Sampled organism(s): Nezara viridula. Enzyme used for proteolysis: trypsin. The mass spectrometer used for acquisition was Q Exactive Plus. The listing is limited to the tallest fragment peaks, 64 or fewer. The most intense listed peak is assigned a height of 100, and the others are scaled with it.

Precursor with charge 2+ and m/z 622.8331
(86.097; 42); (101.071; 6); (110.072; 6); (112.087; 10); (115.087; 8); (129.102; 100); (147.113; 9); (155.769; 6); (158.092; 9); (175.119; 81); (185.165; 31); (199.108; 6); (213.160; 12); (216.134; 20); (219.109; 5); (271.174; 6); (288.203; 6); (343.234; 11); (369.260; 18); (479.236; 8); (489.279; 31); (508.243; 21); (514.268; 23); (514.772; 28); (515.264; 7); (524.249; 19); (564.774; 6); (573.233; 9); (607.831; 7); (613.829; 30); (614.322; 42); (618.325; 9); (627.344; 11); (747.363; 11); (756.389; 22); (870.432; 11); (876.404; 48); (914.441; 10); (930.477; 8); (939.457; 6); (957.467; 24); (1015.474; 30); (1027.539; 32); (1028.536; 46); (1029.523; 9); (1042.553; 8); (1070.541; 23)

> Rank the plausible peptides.
VLREEENSLR
ID confidence: very high

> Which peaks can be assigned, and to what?
- y1 +R, 175.12
- y2 +L, 288.20
- y4 +NS, 489.28
- y5 +E, 618.33
- y6 +E, 747.36
- y7 +E, 876.40
- b2 +VL, 213.16
- b3 +R, 369.26
- b5 +EE, 627.34
- b6 +E, 756.39
- b7 +N, 870.43
- b8 +S, 957.47
- b8^2, 479.24
- b9 +L, 1070.54
- y1-NH3, 158.09
- y2-NH3, 271.17
- y8-NH3, 1015.47
- y8-NH3^2, 508.24
- b8-H2O, 939.46
- a2, 185.17
- a9, 1042.55
- parent-H2O^2, 613.83
- parent-NH3^2, 614.32
- L/I immonium, 86.10
- R-NH3 immonium, 112.09